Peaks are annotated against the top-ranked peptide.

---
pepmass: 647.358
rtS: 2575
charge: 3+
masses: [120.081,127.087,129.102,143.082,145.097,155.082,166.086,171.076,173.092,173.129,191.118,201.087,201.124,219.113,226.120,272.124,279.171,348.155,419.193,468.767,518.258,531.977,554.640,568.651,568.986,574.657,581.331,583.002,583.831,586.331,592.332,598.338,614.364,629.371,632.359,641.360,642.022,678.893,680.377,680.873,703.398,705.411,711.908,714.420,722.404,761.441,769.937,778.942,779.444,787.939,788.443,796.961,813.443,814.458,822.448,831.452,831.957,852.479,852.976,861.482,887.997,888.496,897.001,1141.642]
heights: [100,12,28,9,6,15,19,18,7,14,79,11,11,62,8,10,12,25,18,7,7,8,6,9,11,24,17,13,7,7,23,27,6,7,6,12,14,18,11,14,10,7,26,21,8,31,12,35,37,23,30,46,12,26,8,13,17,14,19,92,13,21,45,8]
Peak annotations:
166.086 → y(1) +F
279.171 → y(2) +L
581.331 → y(5) +SKS
583.831 → y(10)++
711.908 → y(12)++ +QK
761.441 → y(13)++ +V
796.961 → y(14)++ +A
861.482 → y(15)++ +E
574.657 → y(15)+++
897.001 → y(16)++ +A
598.338 → y(16)+++
219.113 → b(2) +FA
348.155 → b(3) +E
419.193 → b(4) +A
518.258 → b(5) +V
680.377 → b(12)++
787.939 → b(14)++ +SK
831.452 → b(15)++ +S
887.997 → b(16)++ +L
703.398 → y(12)-NH3++
788.443 → y(14)-NH3++
852.479 → y(15)-H2O++
852.976 → y(15)-NH3++
822.448 → b(15)-H2O++
191.118 → a(2)
641.360 → p-H2O+++
173.092 → AE-CO internal
173.129 → SL-CO internal
201.087 → AE internal
201.124 → SL internal
272.124 → AEA internal
120.081 → F immonium
680.873 → b(12)++ iso1
831.957 → b(15)++ iso1
888.496 → b(16)++ iso1
Hits: {"FAEAVQKSRKVDSKSLF": "99%"}
PTMs: none; Molecular formula: C87H142N24O26; Calculated mass: 1939.0527 Da; Cleavages seen: 10 of 16; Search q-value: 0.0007; Order not fixed by the main ion series: Q6-K7, S8-D12, S13-K14

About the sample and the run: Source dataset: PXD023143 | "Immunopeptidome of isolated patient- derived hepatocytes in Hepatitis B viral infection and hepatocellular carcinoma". Derived from Homo sapiens. Sample conditions: extract: HLA-I bound peptides (immunoprecipitation). Data were acquired on peptides that had not been treated with a protease. Fragmentation was carried out by HCD, with Orbitrap Fusion Lumos as the instrument.